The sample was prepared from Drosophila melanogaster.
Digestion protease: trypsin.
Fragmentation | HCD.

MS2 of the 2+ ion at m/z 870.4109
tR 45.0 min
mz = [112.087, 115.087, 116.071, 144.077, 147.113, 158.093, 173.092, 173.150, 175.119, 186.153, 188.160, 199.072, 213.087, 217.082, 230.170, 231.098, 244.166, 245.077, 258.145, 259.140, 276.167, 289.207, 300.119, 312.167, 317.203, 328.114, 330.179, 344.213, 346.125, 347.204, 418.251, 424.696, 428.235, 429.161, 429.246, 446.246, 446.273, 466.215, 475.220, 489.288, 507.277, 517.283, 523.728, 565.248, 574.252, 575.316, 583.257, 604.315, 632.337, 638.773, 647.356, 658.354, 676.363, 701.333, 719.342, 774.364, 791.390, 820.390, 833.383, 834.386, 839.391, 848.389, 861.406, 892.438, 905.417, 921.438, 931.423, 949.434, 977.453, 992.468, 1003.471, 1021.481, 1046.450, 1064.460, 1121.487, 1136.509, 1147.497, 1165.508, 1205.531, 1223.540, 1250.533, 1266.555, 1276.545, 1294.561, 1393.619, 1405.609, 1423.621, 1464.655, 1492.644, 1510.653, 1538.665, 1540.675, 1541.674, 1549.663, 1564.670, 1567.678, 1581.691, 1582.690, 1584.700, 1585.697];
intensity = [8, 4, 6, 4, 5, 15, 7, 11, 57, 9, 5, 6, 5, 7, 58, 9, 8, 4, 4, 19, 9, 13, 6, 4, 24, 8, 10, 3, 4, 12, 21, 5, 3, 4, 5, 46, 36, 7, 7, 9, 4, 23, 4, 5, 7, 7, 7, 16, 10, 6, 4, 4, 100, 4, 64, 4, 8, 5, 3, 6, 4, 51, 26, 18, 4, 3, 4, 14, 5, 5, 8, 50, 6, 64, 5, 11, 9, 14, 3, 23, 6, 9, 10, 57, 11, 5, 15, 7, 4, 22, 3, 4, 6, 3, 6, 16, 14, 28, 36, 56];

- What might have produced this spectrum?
  [TMT6plex]-SEASDETDTEVATR
Posterior probability: 99%

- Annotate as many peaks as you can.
  y1 = 175.119; y2 = 276.167; y3 = 347.204; y4 = 446.273; y5 = 575.316; y6 = 676.363; y7 = 791.390; y8 = 892.438; y9 = 1021.481; y10 = 1136.509; y11 = 1223.540; y13 = 1423.621; b1 = 317.203; b2 = 446.246; b3 = 517.283; b4 = 604.315; b5 = 719.342; b6 = 848.389; b7 = 949.434; b8 = 1064.460; b9 = 1165.508; b10 = 1294.561; b11 = 1393.619; b12 = 1464.655; y1-NH3 = 158.093; y2-NH3 = 259.140; y3-NH3 = 330.179; y4-NH3 = 429.246; y6-H2O = 658.354; y7-NH3 = 774.364; y9-H2O = 1003.471; y11-H2O = 1205.531; y13-H2O = 1405.609; b2-H2O = 428.235; b5-H2O = 701.333; b7-H2O = 931.423; b8-H2O = 1046.450; b9-H2O = 1147.497; b10-H2O = 1276.545; a1 = 289.207; a2 = 418.251; a3 = 489.288; a6 = 820.390; a7 = 921.438; a10 = 1266.555; precursor-H2O++ = 861.406; int. AT = 173.092; int. TD-H2O = 199.072; int. ET-H2O = 213.087; int. TD = 217.082; int. ET = 231.098; int. DE = 245.077; int. DET-H2O = 328.114; int. DET = 346.125; imm. R-NH3 = 112.087; intact tag = 230.170